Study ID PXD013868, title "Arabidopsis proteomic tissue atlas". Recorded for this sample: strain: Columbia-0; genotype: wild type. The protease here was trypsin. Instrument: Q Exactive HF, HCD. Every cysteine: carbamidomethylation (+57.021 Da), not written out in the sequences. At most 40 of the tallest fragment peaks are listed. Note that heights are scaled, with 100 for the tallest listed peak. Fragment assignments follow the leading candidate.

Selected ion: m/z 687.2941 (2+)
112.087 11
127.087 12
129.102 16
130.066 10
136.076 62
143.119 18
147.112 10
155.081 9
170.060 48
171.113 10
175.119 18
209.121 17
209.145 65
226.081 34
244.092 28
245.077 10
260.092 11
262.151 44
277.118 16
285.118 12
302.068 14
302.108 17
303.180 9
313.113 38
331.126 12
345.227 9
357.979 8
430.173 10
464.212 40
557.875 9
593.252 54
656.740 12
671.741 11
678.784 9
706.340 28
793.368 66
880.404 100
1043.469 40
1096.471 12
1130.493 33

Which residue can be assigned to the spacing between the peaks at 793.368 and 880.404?
The peaks are 87.036 apart, matching serine (S) with residue mass 87.032.

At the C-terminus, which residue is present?
R = arginine.

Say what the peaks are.
112.087: imm. R-NH3
136.076: imm. Y
175.119: y1+
226.081: b2-H2O+
244.092: b2+
262.151: y2+
313.113: b3-H2O+
331.126: b3+
464.212: y4+
593.252: y5+
678.784: p-NH3++
706.340: y6+
793.368: y7+
880.404: y8+
1043.469: y9+
1130.493: y10+

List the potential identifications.
ENSYSSLESDSR
Assignment confidence: 0.99

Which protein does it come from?
WPP domain-interacting protein 1 (WIP1, Q8GXA4), residues 223 to 234; it is shared, with other genes numbering 1.

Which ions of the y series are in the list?
y1, y2, y4, y5, y6, y7, y8, y9 and y10.